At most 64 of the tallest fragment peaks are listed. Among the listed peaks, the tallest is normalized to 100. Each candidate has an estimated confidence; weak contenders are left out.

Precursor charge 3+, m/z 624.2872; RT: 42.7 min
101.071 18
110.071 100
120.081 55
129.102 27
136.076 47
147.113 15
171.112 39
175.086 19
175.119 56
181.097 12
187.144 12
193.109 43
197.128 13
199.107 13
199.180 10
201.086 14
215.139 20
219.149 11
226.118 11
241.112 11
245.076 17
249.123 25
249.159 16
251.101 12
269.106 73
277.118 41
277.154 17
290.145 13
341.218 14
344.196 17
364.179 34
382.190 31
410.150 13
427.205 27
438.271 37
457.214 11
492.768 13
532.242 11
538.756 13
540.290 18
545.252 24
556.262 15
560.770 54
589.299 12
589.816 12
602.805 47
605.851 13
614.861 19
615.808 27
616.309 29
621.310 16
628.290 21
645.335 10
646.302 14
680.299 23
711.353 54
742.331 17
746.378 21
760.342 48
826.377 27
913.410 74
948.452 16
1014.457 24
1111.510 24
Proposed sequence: HMLYTNPTSDGNLHDR
Confidence: 0.99
Modifications: none; Theoretical neutral mass: 1869.8428 Da; Intensity explained: 52%; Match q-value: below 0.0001; Species: Drosophila melanogaster
Fragment annotation: y1 175.119, y2 290.145, y3 427.205, y4 540.290, y6 711.353, y7 826.377, y8 913.410, y9 1014.457, y10 1111.510, y10++ 556.262, b2 269.106, b3 382.190, b4 545.252, b5 646.302, b6 760.342, b3-H2O 364.179, b5-H2O 628.290, b6-H2O 742.331, a2 241.112, internal-PT-CO 171.112, internal-PT-H2O 181.097, internal-PT 199.107, internal-LY-CO 249.159, internal-LY 277.154, Imm-H 110.071, Imm-Y 136.076

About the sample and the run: Organism: Drosophila melanogaster. Digest: trypsin. Measured on Q Exactive (HCD).